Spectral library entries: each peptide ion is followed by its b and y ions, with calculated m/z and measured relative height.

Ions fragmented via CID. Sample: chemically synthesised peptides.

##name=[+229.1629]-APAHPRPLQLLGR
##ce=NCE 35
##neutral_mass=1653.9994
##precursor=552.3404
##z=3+
Ion m/z	Rel. Int. (%)	Annotation
175.119	6.0	y1
232.140	2.0	y2
301.207	19.0	b1
303.682	8.0	b4^2
345.224	3.0	y3
352.208	3.0	b5^2
398.260	6.0	b2
398.756	2.0	y7^2
430.259	23.0	b6^2
458.309	4.0	y4
469.297	31.0	b3
478.785	5.0	b7^2
525.333	30.0	y9^2
535.327	10.0	b8^2
586.367	8.0	y5
593.862	6.0	y10^2
599.356	20.0	b9^2
606.356	50.0	b4
629.381	3.0	y11^2
655.898	54.0	b10^2
677.907	100.0	y12^2
699.451	5.0	y6
703.409	8.0	b5
712.440	34.0	b11^2
740.951	55.0	b12^2
796.504	67.0	y7
859.510	2.0	b6
END

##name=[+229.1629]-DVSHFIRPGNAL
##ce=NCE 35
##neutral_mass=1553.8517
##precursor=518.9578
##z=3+
Ion m/z	Rel. Int. (%)	Annotation
203.139	3.0	y2
334.682	66.0	b4^2
345.197	22.0	b1
408.216	38.0	b5^2
444.266	11.0	b2
464.758	7.0	b6^2
471.256	14.0	y5
531.298	36.0	b3
542.809	37.0	b7^2
556.304	1.0	y10^2
605.838	9.0	y11^2
619.846	2.0	b9^2
627.357	19.0	y6
668.357	30.0	b4
676.867	33.0	b10^2
712.386	100.0	b11^2
740.441	56.0	y7
815.425	1.0	b5
887.510	43.0	y8
END

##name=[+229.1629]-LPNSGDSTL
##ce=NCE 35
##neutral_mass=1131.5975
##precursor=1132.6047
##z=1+
Ion m/z	Rel. Int. (%)	Annotation
343.254	9.0	b1
554.350	5.0	b3
579.262	4.0	y6
641.382	9.0	b4
698.403	4.0	b5
790.358	79.0	y8
813.430	100.0	b6
900.462	15.0	b7
1001.510	22.0	b8
END

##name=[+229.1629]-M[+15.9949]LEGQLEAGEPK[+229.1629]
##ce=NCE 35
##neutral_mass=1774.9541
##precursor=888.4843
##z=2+
Ion m/z	Rel. Int. (%)	Annotation
473.328	100.0	y2
619.332	11.1	b3
659.393	22.2	y4
730.430	33.3	y5
859.472	22.2	y6
972.556	11.1	y7
1046.539	22.2	b7
1117.576	11.1	b8
1157.636	33.3	y9
1303.640	44.4	b10
END

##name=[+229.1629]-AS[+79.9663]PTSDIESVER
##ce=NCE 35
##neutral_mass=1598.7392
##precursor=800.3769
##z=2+
Ion m/z	Rel. Int. (%)	Annotation
301.207	6.0	b1
403.230	1.0	y3
467.727	1.0	y8^2
468.206	15.0	b2
490.262	14.0	y4
619.305	3.0	y5
732.389	41.0	y6
753.338	6.0	b5
847.416	6.0	y7
868.365	16.0	b6
934.448	8.0	y8
981.449	2.0	b7
1035.495	1.0	y9
1110.492	9.0	b8
1132.548	100.0	y10
1299.546	1.0	y11
1425.635	5.0	b11
END

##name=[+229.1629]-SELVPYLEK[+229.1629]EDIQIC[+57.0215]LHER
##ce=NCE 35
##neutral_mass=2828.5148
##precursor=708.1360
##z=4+
Ion m/z	Rel. Int. (%)	Annotation
304.162	3.0	y2
317.202	2.0	b1
356.859	1.0	y8^3
357.671	5.0	y5^2
414.213	8.0	y6^2
438.215	1.0	y10^3
441.220	10.0	y3
446.245	12.0	b2
478.243	6.0	y7^2
534.785	16.0	y8^2
554.305	17.0	y4
557.301	10.0	y11^3
559.329	39.0	b3
592.298	4.0	y9^2
600.315	7.0	y12^3
638.010	12.0	y13^3
656.819	11.0	y10^2
658.397	100.0	b4
692.365	26.0	y14^3
714.335	25.0	y5
724.716	67.0	y15^3
755.450	2.0	b5
757.738	7.0	y16^3
759.453	15.0	b9^2
795.433	2.0	y17^3
823.974	8.0	b10^2
827.419	36.0	y6
835.448	14.0	y11^2
838.447	1.0	y18^3
842.794	13.0	b17^3
881.487	64.0	b11^2
885.808	18.0	b18^3
899.970	14.0	y12^2
918.513	13.0	b6
938.029	23.0	b12^2
955.478	22.0	y7
956.512	29.0	y13^2
1002.059	17.0	b13^2
1031.597	3.0	b7
1038.043	12.0	y14^2
1058.601	8.0	b14^2
1068.562	7.0	y8
1086.570	45.0	y15^2
1138.616	4.0	b15^2
1183.589	3.0	y9
1195.158	2.0	b16^2
1257.167	3.0	y18^2
1312.631	2.0	y10
END

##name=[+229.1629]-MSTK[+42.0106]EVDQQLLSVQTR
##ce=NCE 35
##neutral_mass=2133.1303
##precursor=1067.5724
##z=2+
Ion m/z	Rel. Int. (%)	Annotation
361.211	22.0	b1
404.225	11.0	y3
448.243	15.0	b2
503.294	13.0	y4
549.290	19.0	b3
590.326	41.0	y5
594.323	8.0	y10^2
595.800	2.0	b8^2
643.857	4.0	y11^2
659.829	9.0	b9^2
703.410	39.0	y6
708.378	2.0	y12^2
716.371	19.0	b10^2
719.396	45.0	b4
772.913	3.0	b11^2
793.431	2.0	y13^2
816.494	88.0	y7
843.955	3.0	y14^2
848.439	100.0	b5
865.963	12.0	b13^2
887.471	3.0	y15^2
929.993	59.0	b14^2
944.552	22.0	y8
947.507	79.0	b6
980.517	13.0	b15^2
1062.534	1.0	b7
1072.611	37.0	y9
1187.638	45.0	y10
1190.592	22.0	b8
1286.706	35.0	y11
1318.651	23.0	b9
1415.749	28.0	y12
1431.735	32.0	b10
1544.819	28.0	b11
1585.854	9.0	y13
1631.851	8.0	b12
1686.902	10.0	y14
1730.920	3.0	b13
1773.934	24.0	y15
1858.978	2.0	b14
1960.026	8.0	b15
END

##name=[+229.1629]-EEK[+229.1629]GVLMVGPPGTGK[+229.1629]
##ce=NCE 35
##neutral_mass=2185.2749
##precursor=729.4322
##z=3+
Ion m/z	Rel. Int. (%)	Annotation
344.713	5.0	y5^2
359.213	3.0	b1
376.276	10.0	y1
393.240	29.0	y6^2
421.750	3.0	y7^2
423.260	1.0	b3^2
433.297	8.0	y2
451.771	4.0	b4^2
488.255	5.0	b2
501.305	15.0	b5^2
534.345	6.0	y3
536.805	2.0	y9^2
557.847	41.0	b6^2
591.366	9.0	y4
593.347	2.0	y10^2
623.367	85.0	b7^2
671.392	4.0	y12^2
672.902	90.0	b8^2
688.419	34.0	y5
701.412	100.0	b9^2
749.939	8.0	b10^2
785.472	39.0	y6
798.465	1.0	b11^2
826.976	2.0	b12^2
842.493	54.0	y7
845.513	2.0	b3
850.021	8.0	y13^2
877.500	2.0	b13^2
914.542	4.0	y14^2
941.562	13.0	y8
1001.603	3.0	b5
1072.602	5.0	y9
1114.687	4.0	b6
1185.686	4.0	y10
1245.728	4.0	b7
1284.755	2.0	y11
1344.796	5.0	b8
1401.818	11.0	b9
END

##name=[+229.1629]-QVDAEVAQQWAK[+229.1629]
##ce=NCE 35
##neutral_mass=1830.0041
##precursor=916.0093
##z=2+
Ion m/z	Rel. Int. (%)	Annotation
358.229	23.0	b1
376.276	25.0	y1
447.313	23.0	y2
457.297	16.0	b2
572.324	100.0	b3
633.392	30.0	y3
643.361	13.0	b4
761.451	19.0	y4
772.404	47.0	b5
871.472	41.0	b6
889.509	18.0	y5
942.509	21.0	b7
960.546	39.0	y6
1059.615	26.0	y7
1070.568	18.0	b8
1188.657	11.0	y8
1198.627	21.0	b9
1259.695	74.0	y9
1374.721	21.0	y10
1384.706	11.0	b10
1455.743	15.0	b11
1473.790	20.0	y11
END